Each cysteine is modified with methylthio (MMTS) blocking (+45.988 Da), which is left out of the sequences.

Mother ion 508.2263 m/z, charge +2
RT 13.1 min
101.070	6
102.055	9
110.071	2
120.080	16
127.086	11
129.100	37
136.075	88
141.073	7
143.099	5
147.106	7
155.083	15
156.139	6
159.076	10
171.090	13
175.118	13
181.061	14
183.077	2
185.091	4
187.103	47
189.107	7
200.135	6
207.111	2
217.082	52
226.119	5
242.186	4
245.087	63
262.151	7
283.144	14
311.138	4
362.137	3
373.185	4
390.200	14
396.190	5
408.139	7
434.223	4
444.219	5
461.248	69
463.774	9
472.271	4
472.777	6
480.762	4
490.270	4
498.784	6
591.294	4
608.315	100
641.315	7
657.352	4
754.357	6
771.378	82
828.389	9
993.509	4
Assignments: y1 = 175.118; y2 = 262.151; y4 = 461.248; y5 = 608.315; y6 = 771.378; b3 = 408.139; y3-NH3 = 373.185; y4-NH3 = 444.219; y5-NH3 = 591.294; y6-NH3 = 754.357; a2 = 217.082; internal YF-CO = 283.144; internal YF = 311.138; immonium Q = 101.070; immonium E = 102.055; immonium F = 120.080; immonium Y = 136.075
First choice: DEYFAQSR (0.99)
Modified residues: none; Molecular formula: C44H62N12O16; Monoisotopic mass: 1014.4407 Da; Precursor mass error: -2.6 ppm; Cleavages seen: 5 of 7; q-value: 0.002; Species: Saccharomyces cerevisiae

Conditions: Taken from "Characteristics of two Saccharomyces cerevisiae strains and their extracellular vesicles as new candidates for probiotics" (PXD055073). The sample under study is from Saccharomyces cerevisiae. The study compares the probiotic properties of two Saccharomyces cerevisiae strains with a commercial probiotic yeast (S. boulardii) and characterises their extracellular vesicles. The vesicles were isolated by multistep filtration and their protein cargo was profiled by LC-MS/MS to find extracellular vesicle marker proteins. The sample: material: extracellular vesicles. Digest: trypsin. The experiment used Q Exactive as its mass spectrometer.